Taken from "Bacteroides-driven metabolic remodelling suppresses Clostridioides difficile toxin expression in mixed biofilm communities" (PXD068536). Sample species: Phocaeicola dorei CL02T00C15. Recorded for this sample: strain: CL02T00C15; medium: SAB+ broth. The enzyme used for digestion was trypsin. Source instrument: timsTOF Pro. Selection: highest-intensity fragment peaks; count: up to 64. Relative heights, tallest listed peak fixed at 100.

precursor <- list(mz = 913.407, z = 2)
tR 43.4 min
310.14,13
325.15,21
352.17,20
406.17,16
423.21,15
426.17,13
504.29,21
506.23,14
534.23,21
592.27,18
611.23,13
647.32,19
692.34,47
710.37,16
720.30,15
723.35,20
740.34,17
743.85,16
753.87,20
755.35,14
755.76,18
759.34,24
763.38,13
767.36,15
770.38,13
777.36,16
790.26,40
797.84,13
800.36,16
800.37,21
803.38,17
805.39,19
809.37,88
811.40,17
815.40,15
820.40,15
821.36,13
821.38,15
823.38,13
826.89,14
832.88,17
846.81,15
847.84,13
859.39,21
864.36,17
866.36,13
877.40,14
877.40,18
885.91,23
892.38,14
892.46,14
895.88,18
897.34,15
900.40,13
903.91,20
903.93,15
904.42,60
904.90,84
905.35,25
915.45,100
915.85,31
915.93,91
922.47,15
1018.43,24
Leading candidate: QNYQADDDIAGMIESR, 90%
Modifications: none
Molecular formula: C74H116N22O30S
Calculated mass: 1824.7948 Da
Matched intensity: 14%
Precursor neutral mass: 1824.799 Da
Order taken from the database: Q1-Y3, A5-D6, D7-I9, G11-R16
What each peak is:
310.14,13 n/a
325.15,21 n/a
352.17,20 n/a
406.17,16 b3
423.21,15 n/a
426.17,13 n/a
504.29,21 n/a
506.23,14 a4
534.23,21 b4
592.27,18 n/a
611.23,13 n/a
647.32,19 n/a
692.34,47 y6
710.37,16 n/a
720.30,15 b6
723.35,20 n/a
740.34,17 n/a
743.85,16 n/a
753.87,20 n/a
755.35,14 n/a
755.76,18 n/a
759.34,24 n/a
763.38,13 y7
767.36,15 n/a
770.38,13 n/a
777.36,16 n/a
790.26,40 n/a
797.84,13 n/a
800.36,16 n/a
800.37,21 n/a
803.38,17 n/a
805.39,19 n/a
809.37,88 n/a
811.40,17 n/a
815.40,15 n/a
820.40,15 n/a
821.36,13 n/a
821.38,15 n/a
823.38,13 n/a
826.89,14 n/a
832.88,17 n/a
846.81,15 n/a
847.84,13 n/a
859.39,21 n/a
864.36,17 n/a
866.36,13 n/a
877.40,14 n/a
877.40,18 n/a
885.91,23 n/a
892.38,14 n/a
892.46,14 n/a
895.88,18 n/a
897.34,15 n/a
900.40,13 n/a
903.91,20 n/a
903.93,15 n/a
904.42,60 n/a
904.90,84 prec-NH3++
905.35,25 n/a
915.45,100 n/a
915.85,31 n/a
915.93,91 n/a
922.47,15 n/a
1018.43,24 n/a